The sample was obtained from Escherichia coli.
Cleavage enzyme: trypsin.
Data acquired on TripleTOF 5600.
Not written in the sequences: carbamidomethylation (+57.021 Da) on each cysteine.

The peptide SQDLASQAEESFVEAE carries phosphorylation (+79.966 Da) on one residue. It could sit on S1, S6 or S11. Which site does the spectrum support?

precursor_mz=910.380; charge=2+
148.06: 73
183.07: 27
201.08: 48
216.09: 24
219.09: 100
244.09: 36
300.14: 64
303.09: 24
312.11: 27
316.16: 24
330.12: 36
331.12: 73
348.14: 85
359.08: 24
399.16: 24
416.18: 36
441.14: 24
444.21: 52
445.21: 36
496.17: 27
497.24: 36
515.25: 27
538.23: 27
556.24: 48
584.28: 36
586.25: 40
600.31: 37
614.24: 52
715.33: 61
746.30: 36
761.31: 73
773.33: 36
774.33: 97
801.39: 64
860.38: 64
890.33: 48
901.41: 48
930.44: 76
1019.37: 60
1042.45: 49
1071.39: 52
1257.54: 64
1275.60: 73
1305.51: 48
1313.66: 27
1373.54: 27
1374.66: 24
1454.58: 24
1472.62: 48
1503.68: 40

A modification at S11 accounts for b8 at 801.39, b9 at 930.44 and y8 at 1019.37, whereas one at S6 does not. The modification must be on S11, not on S1, to fit b8 at 801.39, b9 at 930.44 and y8 at 1019.37. SQDLASQAEES(ph)FVEAE, modified at S11.

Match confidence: confident, 98%
Fragment assignments: SQAE internal at 416.18, b4 at 444.21, b5-18 at 497.24, b5 at 515.25, b6-18 at 584.28, b8 at 801.39, y7 at 890.33, b9 at 930.44, y8 at 1019.37, b10-17 at 1042.45, y11 at 1305.51, b12 at 1373.54, b13-98 at 1374.66, b13-18 at 1454.58, b13 at 1472.62, b14-98 at 1503.68